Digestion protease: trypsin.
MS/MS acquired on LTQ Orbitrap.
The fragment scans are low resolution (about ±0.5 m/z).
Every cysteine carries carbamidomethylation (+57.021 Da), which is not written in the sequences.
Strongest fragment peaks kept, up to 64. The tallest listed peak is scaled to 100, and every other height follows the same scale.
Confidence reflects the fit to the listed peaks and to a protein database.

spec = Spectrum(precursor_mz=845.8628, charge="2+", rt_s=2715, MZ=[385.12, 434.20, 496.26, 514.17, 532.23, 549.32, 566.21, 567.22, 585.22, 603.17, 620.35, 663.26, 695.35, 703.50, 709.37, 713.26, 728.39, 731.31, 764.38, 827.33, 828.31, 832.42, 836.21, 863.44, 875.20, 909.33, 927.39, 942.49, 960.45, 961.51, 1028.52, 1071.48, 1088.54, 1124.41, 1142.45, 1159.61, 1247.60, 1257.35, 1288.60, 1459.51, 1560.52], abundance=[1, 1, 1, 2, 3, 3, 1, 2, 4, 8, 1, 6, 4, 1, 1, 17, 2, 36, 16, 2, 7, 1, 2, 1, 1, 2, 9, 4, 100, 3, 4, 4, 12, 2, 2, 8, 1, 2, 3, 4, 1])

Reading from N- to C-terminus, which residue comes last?
Residue: arginine (R).

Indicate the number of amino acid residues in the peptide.
16 residues long.

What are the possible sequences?
1. GSEEEAQPVTNDSDGR | near certain

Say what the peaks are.
b4-18 = 385.12 | y4 = 434.20 | b5-18 = 514.17 | y5 = 549.32 | b6-18 = 585.22 | b6 = 603.17 | y6 = 663.26 | b7-18 = 713.26 | b7 = 731.31 | y7 = 764.38 | b8 = 828.31 | b9-18 = 909.33 | b9 = 927.39 | y9-18 = 942.49 | y9 = 960.45 | y9 iso1 = 961.51 | b10 = 1028.52 | y10-17 = 1071.48 | y10 = 1088.54 | y11 = 1159.61 | y12 = 1288.60 | b14 = 1459.51

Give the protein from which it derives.
Uncharacterized protein (TNCV_844411, A0A8X7BLG6), residues 1145 to 1160.